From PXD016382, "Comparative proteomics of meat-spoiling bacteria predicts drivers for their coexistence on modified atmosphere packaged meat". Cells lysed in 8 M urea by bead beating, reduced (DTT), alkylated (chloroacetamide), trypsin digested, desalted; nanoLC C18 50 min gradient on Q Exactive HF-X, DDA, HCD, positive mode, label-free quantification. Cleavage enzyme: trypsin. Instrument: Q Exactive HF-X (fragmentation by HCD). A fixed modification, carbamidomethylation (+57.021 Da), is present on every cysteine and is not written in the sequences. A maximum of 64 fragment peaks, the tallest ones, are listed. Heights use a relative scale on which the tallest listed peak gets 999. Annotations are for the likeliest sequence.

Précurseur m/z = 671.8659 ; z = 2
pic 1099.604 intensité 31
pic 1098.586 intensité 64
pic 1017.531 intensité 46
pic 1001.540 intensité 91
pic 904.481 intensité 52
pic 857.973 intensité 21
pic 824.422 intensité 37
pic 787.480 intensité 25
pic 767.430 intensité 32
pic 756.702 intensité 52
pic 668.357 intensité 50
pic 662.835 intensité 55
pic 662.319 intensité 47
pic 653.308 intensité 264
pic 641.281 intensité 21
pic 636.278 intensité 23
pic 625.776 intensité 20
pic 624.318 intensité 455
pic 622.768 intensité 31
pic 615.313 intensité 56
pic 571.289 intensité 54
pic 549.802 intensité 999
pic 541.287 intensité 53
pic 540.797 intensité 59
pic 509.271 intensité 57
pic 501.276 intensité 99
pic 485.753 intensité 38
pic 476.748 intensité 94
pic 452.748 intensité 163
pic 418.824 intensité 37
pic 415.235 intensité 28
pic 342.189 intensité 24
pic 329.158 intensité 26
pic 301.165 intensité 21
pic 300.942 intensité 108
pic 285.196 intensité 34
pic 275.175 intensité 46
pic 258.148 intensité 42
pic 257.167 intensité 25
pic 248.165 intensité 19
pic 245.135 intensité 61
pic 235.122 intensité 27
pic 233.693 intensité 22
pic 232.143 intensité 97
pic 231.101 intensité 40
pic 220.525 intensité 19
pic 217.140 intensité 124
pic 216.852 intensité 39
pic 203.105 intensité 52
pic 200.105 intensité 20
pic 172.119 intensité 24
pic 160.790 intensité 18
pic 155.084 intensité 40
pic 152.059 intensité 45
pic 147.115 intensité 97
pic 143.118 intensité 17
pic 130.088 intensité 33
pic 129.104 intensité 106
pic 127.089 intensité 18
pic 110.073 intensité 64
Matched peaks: 147.115: y1 | 275.175: y2 | 668.357: y6 | 767.430: y7 | 904.481: y8 | 452.748: y8++ | 1001.540: y9 | 501.276: y9++ | 1098.586: y10 | 549.802: y10++ | 245.135: b2 | 342.189: b3 | 129.104: y1-H2O | 130.088: y1-NH3 | 257.167: y2-H2O | 258.148: y2-NH3 | 541.287: y10-NH3++ | 217.140: a2 | 235.122: internal-PH | 110.073: imm(H)
Likeliest peptide: MLPPHVANAHQK
Reliability: high, 99%
Close rivals: nothing close
Modifications: none; Molecular formula: C59H95N19O15S; Precursor error: +14.6 ppm; Matched intensity: 50%; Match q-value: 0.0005